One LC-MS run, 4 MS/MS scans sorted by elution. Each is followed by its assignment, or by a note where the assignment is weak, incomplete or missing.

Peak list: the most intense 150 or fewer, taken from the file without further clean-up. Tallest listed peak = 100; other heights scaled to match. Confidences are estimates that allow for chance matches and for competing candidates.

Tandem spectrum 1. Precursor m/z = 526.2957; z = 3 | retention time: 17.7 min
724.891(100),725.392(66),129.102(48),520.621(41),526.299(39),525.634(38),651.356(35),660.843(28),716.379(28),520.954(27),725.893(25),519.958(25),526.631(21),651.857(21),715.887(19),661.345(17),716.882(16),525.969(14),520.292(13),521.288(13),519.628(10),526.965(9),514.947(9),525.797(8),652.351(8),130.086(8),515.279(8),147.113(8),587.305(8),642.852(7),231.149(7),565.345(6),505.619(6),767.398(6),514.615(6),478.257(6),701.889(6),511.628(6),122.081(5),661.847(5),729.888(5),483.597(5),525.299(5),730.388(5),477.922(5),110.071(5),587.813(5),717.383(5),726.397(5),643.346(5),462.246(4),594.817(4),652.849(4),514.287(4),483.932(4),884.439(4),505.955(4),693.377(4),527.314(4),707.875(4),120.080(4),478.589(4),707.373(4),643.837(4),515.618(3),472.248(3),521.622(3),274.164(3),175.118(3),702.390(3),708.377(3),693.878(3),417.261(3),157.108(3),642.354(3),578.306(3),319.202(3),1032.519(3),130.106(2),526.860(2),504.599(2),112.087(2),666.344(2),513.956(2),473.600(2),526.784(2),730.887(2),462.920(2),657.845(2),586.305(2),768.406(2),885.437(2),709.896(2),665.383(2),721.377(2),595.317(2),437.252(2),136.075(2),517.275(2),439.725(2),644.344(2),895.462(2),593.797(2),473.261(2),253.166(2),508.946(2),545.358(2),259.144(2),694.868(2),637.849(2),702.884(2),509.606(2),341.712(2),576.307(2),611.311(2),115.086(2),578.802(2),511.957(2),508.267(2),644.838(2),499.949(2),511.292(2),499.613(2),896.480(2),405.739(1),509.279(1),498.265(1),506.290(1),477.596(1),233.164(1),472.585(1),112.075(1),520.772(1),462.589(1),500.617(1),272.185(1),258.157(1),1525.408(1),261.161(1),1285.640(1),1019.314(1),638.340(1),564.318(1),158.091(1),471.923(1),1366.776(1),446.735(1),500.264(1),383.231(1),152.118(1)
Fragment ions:
mz,ion
110.071,immonium H
112.087,immonium R-17
120.080,immonium F
129.102,y1-18
130.086,y1-17
130.106,y1-18 M+1
136.075,immonium Y
147.113,y1
233.164,int. FI-28
258.157,b2-18
259.144,b2-17
261.161,int. FI
341.712,b5^2+
405.739,b6^2+
417.261,int. FIR
439.725,y7-17^2+
483.597,y11^3+
483.932,y11^3+ M+1
520.621,precursor-17^3+
520.954,precursor-17^3+ M+1
521.288,precursor-17^3+ M+2
521.622,precursor-17^3+ M+3
545.358,b4
565.345,y4
576.307,b9-17^2+
586.305,y9-17^2+
594.817,y9^2+
595.317,y9^2+ M+1
642.354,y10-18^2+
642.852,y10-17^2+
651.356,y10^2+
651.857,y10^2+ M+1
657.845,b10-17^2+
665.383,b5-17
666.344,b10^2+
707.373,b11-17^2+
707.875,b11-17^2+ M+1
708.377,b11-17^2+ M+2
715.887,b11^2+
716.379,y11-17^2+
716.882,y11-17^2+ M+1
717.383,y11-17^2+ M+2
724.891,y11^2+
725.392,y11^2+ M+1
725.893,y11^2+ M+2
726.397,y11^2+ M+3
767.398,y6
768.406,y6 M+1
895.462,y7
1032.519,y8
Plausible peptides:
  KFIRHQSDRYVK: near certain, 99%
Modified residues: none | Precursor error: +1.2 ppm | Source protein: Large ribosomal subunit protein eL32 (RPL32, P62910) | Precursor neutral mass: 1575.865 Da

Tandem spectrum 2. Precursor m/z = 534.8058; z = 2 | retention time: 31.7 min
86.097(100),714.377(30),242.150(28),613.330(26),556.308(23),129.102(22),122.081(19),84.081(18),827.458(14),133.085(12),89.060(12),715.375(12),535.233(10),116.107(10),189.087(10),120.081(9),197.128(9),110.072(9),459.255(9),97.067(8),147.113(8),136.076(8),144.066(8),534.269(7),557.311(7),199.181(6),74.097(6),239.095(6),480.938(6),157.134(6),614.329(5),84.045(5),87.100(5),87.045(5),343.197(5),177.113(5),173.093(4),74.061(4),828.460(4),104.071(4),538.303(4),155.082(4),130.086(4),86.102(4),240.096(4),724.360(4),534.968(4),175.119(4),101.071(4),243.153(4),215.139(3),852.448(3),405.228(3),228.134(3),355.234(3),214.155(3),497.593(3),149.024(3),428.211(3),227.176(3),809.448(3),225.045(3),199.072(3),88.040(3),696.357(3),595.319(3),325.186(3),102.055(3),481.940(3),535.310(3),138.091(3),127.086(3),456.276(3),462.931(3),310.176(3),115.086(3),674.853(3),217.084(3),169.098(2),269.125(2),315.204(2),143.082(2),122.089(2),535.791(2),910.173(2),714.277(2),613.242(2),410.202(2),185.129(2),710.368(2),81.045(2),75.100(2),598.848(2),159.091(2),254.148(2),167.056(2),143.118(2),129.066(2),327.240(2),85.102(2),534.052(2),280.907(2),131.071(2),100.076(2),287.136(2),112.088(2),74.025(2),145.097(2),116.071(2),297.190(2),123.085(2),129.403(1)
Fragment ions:
mz,ion
74.061,immonium T
84.081,immonium K-17
86.097,immonium L/I
87.100,immonium L/I M+1
101.071,a2
127.086,int. GP-28
129.066,b2
129.102,y1-18
130.086,y1-17
147.113,y1
155.082,int. GP
157.134,int. AI-28
185.129,int. AI
197.128,int. LT-18
199.181,int. IL-28
214.155,a3
215.139,int. LT
227.176,int. IL
242.150,b3
243.153,b3 M+1
327.240,a4
355.234,b4
405.228,y9-18^2+
410.202,int. PPGTG
459.255,y5
538.303,y6-18
556.308,y6
557.311,y6 M+1
595.319,y7-18
613.330,y7
614.329,y7 M+1
714.377,y8
715.375,y8 M+1
809.448,y9-18
827.458,y9
828.460,y9 M+1
Plausible peptides:
  GAILTGPPGTGK: near certain, 98%
Modified residues: none | Precursor error: -0.4 ppm | Source protein: Mitochondrial inner membrane m-AAA protease component AFG3L2 (AFG3L2, Q9Y4W6) | Precursor neutral mass: 1067.597 Da

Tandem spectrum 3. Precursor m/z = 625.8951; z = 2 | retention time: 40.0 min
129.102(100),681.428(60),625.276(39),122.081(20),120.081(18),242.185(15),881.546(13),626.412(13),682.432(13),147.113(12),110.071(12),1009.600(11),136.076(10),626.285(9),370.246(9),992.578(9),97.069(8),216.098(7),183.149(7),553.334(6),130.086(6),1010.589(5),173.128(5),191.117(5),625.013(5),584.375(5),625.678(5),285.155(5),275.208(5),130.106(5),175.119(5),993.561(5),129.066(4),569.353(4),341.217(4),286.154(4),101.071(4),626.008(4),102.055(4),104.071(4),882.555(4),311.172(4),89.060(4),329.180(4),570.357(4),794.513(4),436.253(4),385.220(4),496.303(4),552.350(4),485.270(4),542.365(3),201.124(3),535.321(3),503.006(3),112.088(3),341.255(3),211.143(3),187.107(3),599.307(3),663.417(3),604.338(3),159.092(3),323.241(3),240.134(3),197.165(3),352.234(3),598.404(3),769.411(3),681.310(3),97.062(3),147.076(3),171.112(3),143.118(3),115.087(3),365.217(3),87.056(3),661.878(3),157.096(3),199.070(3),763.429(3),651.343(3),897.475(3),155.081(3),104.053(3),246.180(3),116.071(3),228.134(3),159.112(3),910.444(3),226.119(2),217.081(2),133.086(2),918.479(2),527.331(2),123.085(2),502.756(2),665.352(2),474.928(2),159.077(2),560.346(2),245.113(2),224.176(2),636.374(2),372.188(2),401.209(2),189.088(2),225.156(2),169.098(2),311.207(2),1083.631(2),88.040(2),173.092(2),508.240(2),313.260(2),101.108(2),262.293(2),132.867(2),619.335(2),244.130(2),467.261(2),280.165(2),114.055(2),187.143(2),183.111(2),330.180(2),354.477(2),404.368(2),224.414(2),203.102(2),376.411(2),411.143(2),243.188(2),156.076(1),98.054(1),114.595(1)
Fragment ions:
mz,ion
101.071,immonium Q
101.108,immonium K
129.102,y1-18
130.086,y1-17
130.106,y1-18 M+1
147.113,y1
224.176,b2-18
225.156,b2-17
242.185,b2
243.188,b2 M+1
246.180,y2
311.172,int. QSL-18
329.180,int. QSL
341.217,y7^2+
352.234,b3-18
365.217,int. LPPG
370.246,b3
436.253,int. PPGLA
496.303,y10-18^2+
535.321,int. PPGLAV
552.350,b5-18
553.334,b5-17
560.346,y11-18^2+
569.353,y11^2+
584.375,y6
681.428,y7
682.432,y7 M+1
794.513,y8
881.546,y9
882.555,y9 M+1
992.578,y10-17
1009.600,y10
Plausible peptides:
  LKQSLPPGLAVK: near certain, 99%
Modified residues: none | Precursor error: -0.1 ppm | Source protein: Large ribosomal subunit protein eL38 (RPL38, P63173) | Precursor neutral mass: 1249.776 Da

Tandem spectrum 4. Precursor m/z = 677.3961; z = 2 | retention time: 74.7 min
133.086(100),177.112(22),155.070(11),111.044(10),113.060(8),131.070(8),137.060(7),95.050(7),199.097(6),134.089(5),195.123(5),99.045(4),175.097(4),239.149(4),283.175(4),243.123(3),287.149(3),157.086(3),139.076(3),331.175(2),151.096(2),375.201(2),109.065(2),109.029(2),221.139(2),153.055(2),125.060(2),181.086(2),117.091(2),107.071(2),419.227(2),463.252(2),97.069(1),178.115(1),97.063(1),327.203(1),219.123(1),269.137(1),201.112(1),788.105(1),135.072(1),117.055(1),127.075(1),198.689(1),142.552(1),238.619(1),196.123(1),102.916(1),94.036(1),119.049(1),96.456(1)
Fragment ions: no assignments
Plausible peptides: unknown
Precursor neutral mass: 1352.778 Da

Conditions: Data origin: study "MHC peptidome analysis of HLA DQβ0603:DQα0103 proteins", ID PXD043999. The sample originates from Homo sapiens. Sample details: material: EBV-transformed B cell line, HLA-DQ peptidome. Proteolytic digestion was not part of the sample preparation. Instrument: Q Exactive; fragmentation: HCD.